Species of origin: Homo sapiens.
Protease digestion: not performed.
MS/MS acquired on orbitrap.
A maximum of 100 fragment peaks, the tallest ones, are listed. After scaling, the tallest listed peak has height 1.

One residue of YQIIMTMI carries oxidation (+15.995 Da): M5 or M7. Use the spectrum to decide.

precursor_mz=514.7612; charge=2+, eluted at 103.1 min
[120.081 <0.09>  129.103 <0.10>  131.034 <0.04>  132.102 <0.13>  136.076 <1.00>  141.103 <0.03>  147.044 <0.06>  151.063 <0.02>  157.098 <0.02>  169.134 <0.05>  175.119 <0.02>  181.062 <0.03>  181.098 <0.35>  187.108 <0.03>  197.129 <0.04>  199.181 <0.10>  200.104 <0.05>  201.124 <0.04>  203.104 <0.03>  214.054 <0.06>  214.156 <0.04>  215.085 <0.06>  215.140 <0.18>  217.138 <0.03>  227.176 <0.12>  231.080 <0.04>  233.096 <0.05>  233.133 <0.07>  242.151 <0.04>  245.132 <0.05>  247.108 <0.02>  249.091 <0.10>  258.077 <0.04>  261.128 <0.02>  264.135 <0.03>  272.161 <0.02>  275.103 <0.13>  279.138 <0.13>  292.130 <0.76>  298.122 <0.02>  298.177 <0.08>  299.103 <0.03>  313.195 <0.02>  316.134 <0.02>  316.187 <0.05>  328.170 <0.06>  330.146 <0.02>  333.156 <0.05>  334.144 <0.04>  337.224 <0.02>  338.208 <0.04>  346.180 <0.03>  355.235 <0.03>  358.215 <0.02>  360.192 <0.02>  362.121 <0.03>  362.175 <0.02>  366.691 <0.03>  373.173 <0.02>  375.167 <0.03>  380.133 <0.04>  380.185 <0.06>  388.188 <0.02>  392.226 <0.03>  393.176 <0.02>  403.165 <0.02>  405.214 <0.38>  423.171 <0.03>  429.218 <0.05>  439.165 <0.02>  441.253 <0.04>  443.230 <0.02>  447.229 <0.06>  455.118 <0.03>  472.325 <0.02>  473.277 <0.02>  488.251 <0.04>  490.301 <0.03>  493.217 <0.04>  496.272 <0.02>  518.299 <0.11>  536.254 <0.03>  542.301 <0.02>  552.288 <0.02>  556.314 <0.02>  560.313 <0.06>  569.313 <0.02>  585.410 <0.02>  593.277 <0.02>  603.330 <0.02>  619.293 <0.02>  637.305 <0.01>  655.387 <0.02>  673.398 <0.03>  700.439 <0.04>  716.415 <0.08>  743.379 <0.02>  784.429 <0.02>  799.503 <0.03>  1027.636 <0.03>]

With the modification on M7 there is a fit to y2 at 279.138 and y3 at 380.185; with it on M5 there is not. The modification resides on M7; written in full, YQIIMTM(ox)I.

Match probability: 99%
Annotated peaks: 132.102 -> y1 | 279.138 -> y2 | 380.185 -> y3 | 292.130 -> b2 | 405.214 -> b3 | 518.299 -> b4 | 215.140 -> y2-CH4SO | 261.128 -> y2-H2O | 316.187 -> y3-CH4SO | 362.175 -> y3-H2O | 447.229 -> y4-CH4SO | 493.217 -> y4-H2O | 560.313 -> y5-CH4SO | 673.398 -> y6-CH4SO | 275.103 -> b2-NH3 | 388.188 -> b3-NH3 | 264.135 -> a2 | 490.301 -> a4 | 199.181 -> int II-CO | 214.156 -> int QI-CO | 215.085 -> int MT-H2O | 217.138 -> int IM-CO | 227.176 -> int II | 231.080 -> int TM(ox)-H2O | 233.096 -> int MT | 242.151 -> int QI | 245.132 -> int IM | 249.091 -> int TM(ox) | 328.170 -> int IMT-H2O | 346.180 -> int IMT | 355.235 -> int QII | 358.215 -> int IIM | 362.121 -> int MTM(ox)-H2O | 380.133 -> int MTM(ox) | 136.076 -> Y immonium